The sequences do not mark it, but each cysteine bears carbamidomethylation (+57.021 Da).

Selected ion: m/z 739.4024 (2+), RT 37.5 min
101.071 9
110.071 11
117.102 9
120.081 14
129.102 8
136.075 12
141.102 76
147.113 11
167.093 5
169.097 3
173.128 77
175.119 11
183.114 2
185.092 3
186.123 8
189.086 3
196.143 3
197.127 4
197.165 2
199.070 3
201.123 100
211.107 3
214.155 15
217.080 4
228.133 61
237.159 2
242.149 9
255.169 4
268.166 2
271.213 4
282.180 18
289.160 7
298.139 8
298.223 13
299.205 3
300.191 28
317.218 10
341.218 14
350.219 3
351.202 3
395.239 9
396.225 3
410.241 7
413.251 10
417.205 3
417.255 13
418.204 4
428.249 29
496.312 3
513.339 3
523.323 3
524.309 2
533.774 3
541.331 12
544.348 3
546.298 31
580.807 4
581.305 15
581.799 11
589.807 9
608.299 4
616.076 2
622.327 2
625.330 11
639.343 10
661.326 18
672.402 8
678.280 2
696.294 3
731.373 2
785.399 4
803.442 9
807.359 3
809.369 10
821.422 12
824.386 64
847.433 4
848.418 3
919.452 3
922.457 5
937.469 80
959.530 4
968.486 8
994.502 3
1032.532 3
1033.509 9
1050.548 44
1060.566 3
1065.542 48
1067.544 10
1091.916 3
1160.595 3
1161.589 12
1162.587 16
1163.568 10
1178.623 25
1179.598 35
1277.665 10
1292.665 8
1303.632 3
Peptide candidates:
#1 SLVQIIYDENRK: 50%
#2 SIVQIIYDENRK: 50%
I/L variants: identical fragment masses.
Fragment annotation (best match):
101.071  imm Q
129.102  y1-H2O
136.075  imm Y
147.113  y1
173.128  a2
183.114  b2-H2O
201.123  b2
214.155  int. QI-CO
228.133  int. VQ
242.149  int. QI
282.180  b3-H2O
300.191  b3
341.218  int. LVQ
410.241  b4-H2O
417.255  y3
428.249  b4
513.339  a5
523.323  b5-H2O
524.309  b5-NH3
541.331  b5
546.298  y4
580.807  y9-H2O^2+
589.807  y9^2+
639.343  y10^2+
661.326  y5
807.359  y6-NH3
824.386  y6
919.452  y7-H2O
937.469  y7
1032.532  y8-H2O
1050.548  y8
1160.595  y9-H2O
1161.589  y9-NH3
1162.587  y9-NH3 13C
1178.623  y9
1277.665  y10

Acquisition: Material from Homo sapiens was analysed. The sample: run type: fraction series; strain: HCCLM3; material: cells; health: hepatocellular carcinoma; method: Q Exactive, data-dependent LC-MS/MS. The spectra were recorded with HCD fragmentation.